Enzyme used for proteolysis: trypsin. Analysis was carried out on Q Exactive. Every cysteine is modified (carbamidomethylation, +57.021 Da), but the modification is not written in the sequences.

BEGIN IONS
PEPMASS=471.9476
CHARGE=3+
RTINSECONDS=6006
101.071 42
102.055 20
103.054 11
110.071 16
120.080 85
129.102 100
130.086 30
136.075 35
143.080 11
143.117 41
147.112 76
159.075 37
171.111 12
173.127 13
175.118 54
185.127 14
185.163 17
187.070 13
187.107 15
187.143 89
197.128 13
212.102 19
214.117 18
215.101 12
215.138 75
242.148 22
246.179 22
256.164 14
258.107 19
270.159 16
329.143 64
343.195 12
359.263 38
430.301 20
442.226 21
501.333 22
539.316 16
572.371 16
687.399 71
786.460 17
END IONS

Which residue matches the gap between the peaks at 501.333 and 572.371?
For a gap of 71.038, the match is alanine (A), with residue mass 71.037.

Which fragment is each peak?
y1-H2O at 129.102, a2 at 187.143, y1 at 147.112, b2 at 215.138, y7 at 687.399, internal DAAA at 329.143, Imm-Q at 101.071, internal AV-CO at 143.117, y3 at 359.263, internal DA-CO at 159.075, y1-NH3 at 130.086, y2 at 246.179, y5 at 501.333, internal LQ at 242.148, y4 at 430.301, internal DAA at 258.107, internal AAA at 214.117, y8 at 786.460, b5-H2O at 539.316, y6 at 572.371, internal VD-CO at 187.107, internal AAL at 256.164, internal AL at 185.127, b2-H2O at 197.128, internal DA at 187.070, internal VD at 215.101, internal AV at 171.111, internal LQT at 343.195, internal AA at 143.080

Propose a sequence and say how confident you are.
TLLQTAVDAAALVK (99%)

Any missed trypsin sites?
No, none.

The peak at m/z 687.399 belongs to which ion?
Peak at m/z 687.399, assigned y7: the last 7 residues (DAAALVK), charge 1+.

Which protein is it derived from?
VWFA domain-containing protein (PANT1444_LOCUS2406, A0A7S0E0P1), residues 69 to 82 (not unique: other genes encoding it, 2).